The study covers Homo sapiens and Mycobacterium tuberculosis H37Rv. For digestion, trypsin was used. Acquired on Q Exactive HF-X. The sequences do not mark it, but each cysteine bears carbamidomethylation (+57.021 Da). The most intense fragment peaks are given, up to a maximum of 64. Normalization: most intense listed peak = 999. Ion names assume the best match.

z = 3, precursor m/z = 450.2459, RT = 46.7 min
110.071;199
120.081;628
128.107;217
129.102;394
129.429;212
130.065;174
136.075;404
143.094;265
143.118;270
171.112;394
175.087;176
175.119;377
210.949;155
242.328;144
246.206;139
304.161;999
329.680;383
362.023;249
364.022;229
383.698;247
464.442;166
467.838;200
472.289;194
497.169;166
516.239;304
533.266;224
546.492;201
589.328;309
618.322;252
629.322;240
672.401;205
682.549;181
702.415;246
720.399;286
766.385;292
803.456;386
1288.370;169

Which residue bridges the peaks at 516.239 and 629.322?
The peaks are 113.083 apart, matching leucine or isoleucine (L/I) with residue mass 113.084.

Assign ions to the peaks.
175.119,y1
304.161,y2
516.239,y4
629.322,y5
766.385,y6
383.698,y6²⁺
533.266,y9²⁺
618.322,y11²⁺
171.112,b2
720.399,b7
143.118,a2
110.071,Imm-H

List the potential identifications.
IGLGEIHLPDER
Est. probability: 99%

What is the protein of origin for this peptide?
Trehalose monomycolate exporter MmpL3 (mmpL3, P9WJV5, Mycobacterium tuberculosis), residues 744 to 755.

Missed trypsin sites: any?
None were missed.

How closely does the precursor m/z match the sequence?
Compared with the calculated m/z (450.2455), the error amounts to +0.9 ppm.

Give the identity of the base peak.
Ion: y2. m/z: 304.161. Corresponds to the last 2 residues (ER), charge 1+.